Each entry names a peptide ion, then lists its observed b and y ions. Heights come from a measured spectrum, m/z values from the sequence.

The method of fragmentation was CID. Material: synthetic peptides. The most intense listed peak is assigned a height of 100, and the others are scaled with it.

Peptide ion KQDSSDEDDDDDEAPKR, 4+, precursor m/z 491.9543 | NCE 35
	[239.129,2] <y6+++>
	[257.161,2] <b2>
	[273.630,2] <b5++>
	[331.143,13] <b6++>
	[354.156,6] <y9+++>
	[358.190,2] <y6++>
	[372.188,4] <b3>
	[392.499,22] <y10+++>
	[395.664,26] <b7++>
	[415.704,7] <y7++>
	[435.513,19] <y11+++>
	[453.178,21] <b8++>
	[459.220,5] <b4>
	[471.304,1] <y4>
	[473.217,42] <y8++>
	[510.691,11] <b9++>
	[530.731,68] <y9++>
	[531.876,7] <y14+++>
	[546.252,25] <b5>
	[568.205,4] <b10++>
	[570.219,2] <y15+++>
	[588.244,100] <y10++>
	[652.766,30] <y11++>
	[661.279,17] <b6>
	[710.279,9] <y12++>
	[790.321,7] <b7>

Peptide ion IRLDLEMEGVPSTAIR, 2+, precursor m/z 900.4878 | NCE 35
	[270.192,7] <b2>
	[288.203,3] <y2>
	[359.240,3] <y3>
	[383.277,5] <b3>
	[400.735,5] <y8++>
	[460.288,3] <y4>
	[498.303,88] <b4>
	[500.760,2] <b8++>
	[529.271,5] <b9++>
	[530.776,3] <y10++>
	[547.320,3] <y5>
	[595.298,5] <y11++>
	[611.388,14] <b5>
	[627.332,19] <b11++>
	[644.373,68] <y6>
	[651.840,2] <y12++>
	[709.353,3] <y13++>
	[740.430,37] <b6>
	[743.441,12] <y7>
	[756.890,5] <b14++>
	[765.895,5] <y14++>
	[800.462,98] <y8>
	[813.432,7] <b15++>
	[843.946,10] <y15++>
	[871.471,24] <b7>
	[929.505,19] <y9>
	[1000.513,58] <b8>
	[1057.535,17] <b9>
	[1060.546,63] <y10>
	[1156.603,54] <b10>
	[1189.588,22] <y11>
	[1302.672,100] <y12>
	[1340.688,3] <b12>
	[1417.699,19] <y13>
	[1441.736,5] <b13>
	[1512.773,10] <b14>
	[1530.783,19] <y14>
	[1625.857,22] <b15>

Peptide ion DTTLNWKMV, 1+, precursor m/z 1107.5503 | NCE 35
	[377.222,4] <y3>
	[431.214,2] <b4>
	[545.257,6] <b5>
	[563.301,8] <y4>
	[677.344,9] <y5>
	[731.336,37] <b6>
	[790.428,4] <y6>
	[859.431,7] <b7>
	[891.476,4] <y7>
	[990.471,100] <b8>
	[992.523,21] <y8>

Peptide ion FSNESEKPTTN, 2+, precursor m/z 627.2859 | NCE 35
	[234.108,7] <y2>
	[235.108,10] <b2>
	[345.177,4] <y6++>
	[349.151,10] <b3>
	[432.209,62] <y4>
	[453.214,1] <y8++>
	[460.211,10] <b8++>
	[478.193,52] <b4>
	[510.735,29] <b9++>
	[553.752,15] <y10++>
	[560.304,63] <y5>
	[561.259,19] <b10++>
	[565.225,24] <b5>
	[689.346,29] <y6>
	[694.268,29] <b6>
	[776.378,100] <y7>
	[822.363,43] <b7>
	[905.421,19] <y8>
	[919.416,4] <b8>
	[1019.464,26] <y9>
	[1020.463,35] <b9>
	[1106.496,5] <y10>
	[1121.511,35] <b10>

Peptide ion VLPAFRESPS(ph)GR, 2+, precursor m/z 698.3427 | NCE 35
	[213.160,1] <b2>
	[232.140,2] <y2>
	[310.213,2] <b3>
	[342.713,2] <b6++>
	[381.250,2] <b4>
	[399.139,4] <y3>
	[407.235,2] <b7++>
	[496.192,6] <y4>
	[499.277,2] <b9++>
	[508.221,3] <y8++>
	[528.318,2] <b5>
	[543.740,59] <y9++>
	[582.776,3] <b10++>
	[583.224,19] <y5>
	[592.266,100] <y10++>
	[611.287,3] <b11++>
	[648.808,28] <y11++>
	[684.419,7] <b6>
	[712.266,3] <y6>
	[813.462,11] <b7>
	[868.367,2] <y7>
	[900.494,2] <b8>
	[1015.436,3] <y8>
	[1086.473,3] <y9>
	[1183.526,8] <y10>
	[1221.566,3] <b11>

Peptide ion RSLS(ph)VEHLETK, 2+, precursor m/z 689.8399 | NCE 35
	[244.140,10] <b2>
	[248.160,30] <y2>
	[314.177,5] <y5++>
	[357.224,16] <b3>
	[377.203,15] <y3>
	[378.698,3] <y6++>
	[428.232,4] <y7++>
	[445.200,7] <b7++>
	[490.287,32] <y4>
	[501.742,19] <b8++>
	[524.223,8] <b4>
	[566.263,49] <b9++>
	[568.273,100] <y9++>
	[611.789,9] <y10++>
	[616.787,47] <b10++>
	[623.291,73] <b5>
	[627.346,62] <y5>
	[752.334,27] <b6>
	[756.389,20] <y6>
	[855.457,36] <y7>
	[889.393,18] <b7>
	[1002.477,22] <b8>
	[1022.455,7] <y8>
	[1131.519,41] <b9>
	[1135.539,10] <y9>
	[1222.572,4] <y10>
	[1232.567,6] <b10>

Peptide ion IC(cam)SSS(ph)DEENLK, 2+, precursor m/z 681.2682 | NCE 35
	[260.197,4] <y2>
	[274.122,37] <b2>
	[361.154,12] <b3>
	[374.240,9] <y3>
	[448.186,2] <b4>
	[503.282,12] <y4>
	[544.711,5] <y9++>
	[615.184,12] <b5>
	[624.726,46] <y10++>
	[632.325,100] <y5>
	[730.211,4] <b6>
	[747.352,10] <y6>
	[859.254,2] <b7>
	[914.350,9] <y7>
	[988.297,2] <b8>
	[1001.382,12] <y8>
	[1088.414,87] <y9>
	[1102.339,3] <b9>
	[1215.424,6] <b10>
	[1248.445,2] <y10>

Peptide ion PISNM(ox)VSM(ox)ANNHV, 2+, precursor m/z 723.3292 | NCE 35
	[211.144,5] <b2>
	[255.145,4] <y2>
	[298.176,4] <b3>
	[351.155,2] <y6++>
	[369.188,5] <y3>
	[394.671,3] <y7++>
	[412.219,12] <b4>
	[444.206,1] <y8++>
	[483.231,16] <y4>
	[517.723,9] <y9++>
	[554.268,26] <y5>
	[559.254,16] <b5>
	[618.261,37] <y11++>
	[658.323,32] <b6>
	[664.790,100] <b12++>
	[674.803,11] <y12++>
	[701.304,26] <y6>
	[745.355,6] <b7>
	[788.336,76] <y7>
	[887.404,48] <y8>
	[892.390,4] <b8>
	[963.427,11] <b9>
	[1034.439,11] <y9>
	[1077.470,6] <b10>
	[1148.482,14] <y10>
	[1191.513,9] <b11>
	[1235.514,40] <y11>
	[1348.598,1] <y12>

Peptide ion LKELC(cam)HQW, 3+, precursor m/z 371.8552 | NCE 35
	[205.097,25] <y1>
	[242.186,7] <b2>
	[242.660,2] <b4++>
	[315.626,12] <y4++>
	[322.675,3] <b5++>
	[333.156,8] <y2>
	[391.205,22] <b6++>
	[436.690,3] <y6++>
	[455.234,45] <b7++>
	[470.215,7] <y3>
	[484.313,7] <b4>
	[500.737,100] <y7++>
	[630.245,3] <y4>

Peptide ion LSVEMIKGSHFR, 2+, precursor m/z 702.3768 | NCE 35
	[322.187,7] <y2>
	[366.201,3] <y6++>
	[401.231,2] <b7++>
	[429.234,17] <b4>
	[459.246,8] <y3>
	[473.257,1] <b9++>
	[488.263,7] <y8++>
	[541.787,1] <b10++>
	[546.278,13] <y4>
	[552.785,15] <y9++>
	[560.275,14] <b5>
	[602.319,20] <y10++>
	[603.300,100] <y5>
	[615.321,1] <b11++>
	[645.835,12] <y11++>
	[673.359,10] <b6>
	[731.395,56] <y6>
	[801.454,3] <b7>
	[844.479,30] <y7>
	[858.475,5] <b8>
	[945.507,4] <b9>
	[975.519,21] <y8>
	[1082.566,5] <b10>
	[1104.562,8] <y9>
	[1203.630,2] <y10>
	[1229.635,5] <b11>

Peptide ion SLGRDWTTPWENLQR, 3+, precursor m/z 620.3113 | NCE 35
	[303.178,3] <y2>
	[416.262,2] <y3>
	[459.227,8] <b8++>
	[471.743,100] <y7++>
	[507.754,2] <b9++>
	[522.267,9] <y8++>
	[530.305,6] <y4>
	[572.791,2] <y9++>
	[600.793,4] <b10++>
	[659.347,8] <y5>
	[665.315,5] <b11++>
	[665.831,1] <y10++>
	[715.352,1] <b6>
	[722.336,1] <b12++>
	[778.878,4] <b13++>
	[816.400,6] <b7>
	[829.905,9] <y13++>
	[842.908,5] <b14++>
	[845.426,4] <y6>
	[917.448,38] <b8>
	[942.479,21] <y7>
	[1043.527,2] <y8>